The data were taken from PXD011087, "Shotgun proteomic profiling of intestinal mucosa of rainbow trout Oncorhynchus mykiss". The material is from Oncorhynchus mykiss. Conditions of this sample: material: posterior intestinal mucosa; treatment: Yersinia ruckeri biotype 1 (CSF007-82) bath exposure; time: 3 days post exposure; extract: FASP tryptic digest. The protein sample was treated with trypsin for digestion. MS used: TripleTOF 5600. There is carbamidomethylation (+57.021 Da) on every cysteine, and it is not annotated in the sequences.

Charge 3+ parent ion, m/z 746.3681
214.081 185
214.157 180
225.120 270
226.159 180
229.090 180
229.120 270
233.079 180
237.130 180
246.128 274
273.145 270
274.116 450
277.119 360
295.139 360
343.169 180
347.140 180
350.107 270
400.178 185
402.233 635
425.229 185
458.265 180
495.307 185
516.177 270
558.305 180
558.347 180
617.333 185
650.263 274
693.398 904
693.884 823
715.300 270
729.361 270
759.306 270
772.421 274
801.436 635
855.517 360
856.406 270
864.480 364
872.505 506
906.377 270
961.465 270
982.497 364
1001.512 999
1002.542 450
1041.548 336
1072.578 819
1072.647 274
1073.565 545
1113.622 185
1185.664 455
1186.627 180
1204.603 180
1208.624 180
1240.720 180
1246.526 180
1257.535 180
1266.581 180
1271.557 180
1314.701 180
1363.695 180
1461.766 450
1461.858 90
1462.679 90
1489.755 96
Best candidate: WSSDGSGVFEIAEASGVRPGTK, 0.90
Formula: C97H149N27O34
Intensity explained: 23%
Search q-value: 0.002
Observed mass: 2236.082 Da
Peak annotations:
| m/z | ion |
|---|---|
| 246.13 | a2 |
| 274.12 | b2 |
| 402.23 | y4 |
| 772.42 | y15-NH3++ |
| 872.51 | y9 |
| 982.50 | y20++ |
| 1072.58 | y11 |
| 1185.66 | y12 |
| 1314.70 | y13 |
| 1461.77 | y14 |